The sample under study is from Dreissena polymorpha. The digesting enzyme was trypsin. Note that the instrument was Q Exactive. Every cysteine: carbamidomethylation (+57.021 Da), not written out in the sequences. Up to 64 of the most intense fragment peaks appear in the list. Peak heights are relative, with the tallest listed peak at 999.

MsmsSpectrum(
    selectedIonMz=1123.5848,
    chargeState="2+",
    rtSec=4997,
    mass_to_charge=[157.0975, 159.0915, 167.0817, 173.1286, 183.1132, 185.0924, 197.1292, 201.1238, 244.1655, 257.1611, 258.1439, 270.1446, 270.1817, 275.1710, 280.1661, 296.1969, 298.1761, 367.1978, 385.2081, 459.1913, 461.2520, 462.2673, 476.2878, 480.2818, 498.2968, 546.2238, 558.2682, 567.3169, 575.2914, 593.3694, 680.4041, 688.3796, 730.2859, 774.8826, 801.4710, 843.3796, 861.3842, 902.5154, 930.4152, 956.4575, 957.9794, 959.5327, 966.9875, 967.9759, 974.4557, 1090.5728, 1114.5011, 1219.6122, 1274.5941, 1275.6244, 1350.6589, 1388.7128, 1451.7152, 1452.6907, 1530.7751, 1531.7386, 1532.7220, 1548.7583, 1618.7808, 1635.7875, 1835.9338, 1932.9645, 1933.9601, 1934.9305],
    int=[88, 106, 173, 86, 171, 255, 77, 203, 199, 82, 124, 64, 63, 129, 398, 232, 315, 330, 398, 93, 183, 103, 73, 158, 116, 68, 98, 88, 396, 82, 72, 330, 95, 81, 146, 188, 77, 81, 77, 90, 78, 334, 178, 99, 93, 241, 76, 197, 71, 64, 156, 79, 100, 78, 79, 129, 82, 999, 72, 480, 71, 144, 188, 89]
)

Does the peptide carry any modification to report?
Nope.

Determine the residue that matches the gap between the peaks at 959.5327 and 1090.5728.
For a gap of 131.0401, the match is methionine (M), with residue mass 131.0405.

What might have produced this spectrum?
1) VTLPSLSPTMEMGTIINWQK [99%]

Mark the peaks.
y13 at 1548.7583; y14 at 1635.7875; int. LPS-H2O at 280.1661; int. PSLS at 385.2081; y4 at 575.2914; y8 at 959.5327; y5 at 688.3796; int. LPS at 298.1761; int. PS at 185.0924; y9 at 1090.5728; b3-H2O at 296.1969; b2 at 201.1238; y10 at 1219.6122; y17 isotope at 1933.9601; y3 at 461.2520; y17++ at 966.9875; int. PS-H2O at 167.0817; b2-H2O at 183.1132; b5-H2O at 480.2818; y11 at 1350.6589; y6 at 801.4710; y17 at 1932.9645; y2 at 275.1710; y13-NH3 at 1531.7386; y2-NH3 at 258.1439; b5 at 498.2968; imm. W at 159.0915; y12 at 1451.7152; y4-NH3 at 558.2682; int. PTME at 459.1913; int. PS-CO at 157.0975; a2 at 173.1286; y2-H2O at 257.1611; b6-H2O at 593.3694; y7 at 902.5154; y13++ at 774.8826; y17-H2O++ at 957.9794; y14-NH3 at 1618.7808; b7-H2O at 680.4041; y16 at 1835.9338